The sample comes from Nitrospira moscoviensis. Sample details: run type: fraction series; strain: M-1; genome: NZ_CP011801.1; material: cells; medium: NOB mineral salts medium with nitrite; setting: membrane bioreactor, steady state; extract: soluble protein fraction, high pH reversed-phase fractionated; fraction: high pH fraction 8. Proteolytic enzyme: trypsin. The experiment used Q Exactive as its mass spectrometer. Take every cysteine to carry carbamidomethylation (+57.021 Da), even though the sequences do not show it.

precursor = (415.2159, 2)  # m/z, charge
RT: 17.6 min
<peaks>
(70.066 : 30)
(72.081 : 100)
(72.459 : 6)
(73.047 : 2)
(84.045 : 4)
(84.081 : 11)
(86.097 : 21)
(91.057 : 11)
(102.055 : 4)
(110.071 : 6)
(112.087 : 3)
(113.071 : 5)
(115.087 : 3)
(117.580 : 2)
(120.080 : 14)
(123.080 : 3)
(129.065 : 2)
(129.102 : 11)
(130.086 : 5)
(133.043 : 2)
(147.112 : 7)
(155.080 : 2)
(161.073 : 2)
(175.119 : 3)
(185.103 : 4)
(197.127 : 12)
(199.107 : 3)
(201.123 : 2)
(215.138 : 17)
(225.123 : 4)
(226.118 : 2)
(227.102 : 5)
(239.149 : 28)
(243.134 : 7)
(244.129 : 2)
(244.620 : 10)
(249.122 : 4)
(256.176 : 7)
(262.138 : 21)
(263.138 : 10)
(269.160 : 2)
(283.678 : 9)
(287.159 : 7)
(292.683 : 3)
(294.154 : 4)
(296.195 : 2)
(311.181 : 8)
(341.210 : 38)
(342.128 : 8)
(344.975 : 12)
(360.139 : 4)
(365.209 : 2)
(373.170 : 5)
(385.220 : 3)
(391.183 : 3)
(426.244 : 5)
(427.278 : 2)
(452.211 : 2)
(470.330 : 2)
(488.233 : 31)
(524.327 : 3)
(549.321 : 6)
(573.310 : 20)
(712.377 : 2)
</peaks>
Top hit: ELVPEDK
P(correct): 0.99
Modified residues: none
Monoisotopic mass: 828.4229 Da
Intensity explained: 56%
Backbone bonds with an ion: 5 of 6
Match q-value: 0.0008
From protein: DNA-directed RNA polymerase subunit beta' (rpoC, A0A0K2G9J9)
Protein's organism: Nitrospira moscoviensis
Order not shown by the fragments: E1-L2
Fragment ions:
<peaks>
(70.066 : 30) imm P
(72.081 : 100) imm V
(72.459 : 6) ?
(73.047 : 2) ?
(84.045 : 4) imm E-H2O
(84.081 : 11) imm K-NH3
(86.097 : 21) imm L/I
(91.057 : 11) ?
(102.055 : 4) a1
(110.071 : 6) ?
(112.087 : 3) ?
(113.071 : 5) ?
(115.087 : 3) ?
(117.580 : 2) ?
(120.080 : 14) ?
(123.080 : 3) ?
(129.065 : 2) ?
(129.102 : 11) y1-H2O
(130.086 : 5) y1-NH3
(133.043 : 2) ?
(147.112 : 7) y1
(155.080 : 2) ?
(161.073 : 2) ?
(175.119 : 3) ?
(185.103 : 4) ?
(197.127 : 12) internal VP
(199.107 : 3) internal PE-CO
(201.123 : 2) ?
(215.138 : 17) a2
(225.123 : 4) b2-H2O
(226.118 : 2) ?
(227.102 : 5) internal PE
(239.149 : 28) ?
(243.134 : 7) b2
(244.129 : 2) y2-H2O
(244.620 : 10) y4^2
(249.122 : 4) ?
(256.176 : 7) ?
(262.138 : 21) y2
(263.138 : 10) ?
(269.160 : 2) ?
(283.678 : 9) ?
(287.159 : 7) ?
(292.683 : 3) ?
(294.154 : 4) y5^2
(296.195 : 2) ?
(311.181 : 8) ?
(341.210 : 38) ?
(342.128 : 8) internal PED
(344.975 : 12) ?
(360.139 : 4) ?
(365.209 : 2) ?
(373.170 : 5) y3-H2O
(385.220 : 3) ?
(391.183 : 3) y3
(426.244 : 5) ?
(427.278 : 2) ?
(452.211 : 2) ?
(470.330 : 2) ?
(488.233 : 31) y4
(524.327 : 3) ?
(549.321 : 6) ?
(573.310 : 20) ?
(712.377 : 2) ?
</peaks>